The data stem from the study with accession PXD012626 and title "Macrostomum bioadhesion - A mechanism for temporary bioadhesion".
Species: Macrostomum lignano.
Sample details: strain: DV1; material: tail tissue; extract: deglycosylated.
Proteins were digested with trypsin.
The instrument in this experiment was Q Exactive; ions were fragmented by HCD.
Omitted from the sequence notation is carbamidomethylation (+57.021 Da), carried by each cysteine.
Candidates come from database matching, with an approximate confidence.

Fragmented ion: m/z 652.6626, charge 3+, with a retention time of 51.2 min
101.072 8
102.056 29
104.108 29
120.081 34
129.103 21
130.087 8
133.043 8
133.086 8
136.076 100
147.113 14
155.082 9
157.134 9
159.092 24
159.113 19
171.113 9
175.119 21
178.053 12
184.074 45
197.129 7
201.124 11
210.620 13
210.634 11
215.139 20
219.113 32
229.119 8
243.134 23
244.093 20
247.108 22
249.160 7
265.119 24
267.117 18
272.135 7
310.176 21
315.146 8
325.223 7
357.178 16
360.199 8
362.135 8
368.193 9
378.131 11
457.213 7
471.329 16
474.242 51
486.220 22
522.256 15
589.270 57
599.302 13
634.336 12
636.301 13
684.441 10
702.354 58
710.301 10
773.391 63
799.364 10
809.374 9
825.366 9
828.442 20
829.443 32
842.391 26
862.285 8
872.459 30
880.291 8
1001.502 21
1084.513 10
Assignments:
175.119  y1 +R
360.199  y3 +AN
474.242  y4 +N
589.270  y5 +D
702.354  y6 +L
773.391  y7 +A
872.459  y8 +V
1001.502  y9 +E
243.134  b2 +LE
486.220  b4 +QD
599.302  b5 +I
842.391  b7 +NE
1084.513  b9 +LE
272.135  y2-17
457.213  y4-17
825.366  b7-17
215.139  a2
357.178  int(QDI)
101.072  immonium Q
102.056  immonium E
Candidate: LEQDINELEVALDNANR
Confidence in the match: very strong
Molecular formula: C81H134N24O32; Calculated mass: 1954.9596 Da; Precursor mass error: +3.3 ppm; Intensity explained: 40%; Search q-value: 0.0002; Residues the ladder does not order: L1-E2, Q3-D4, N6-E7, A15-N16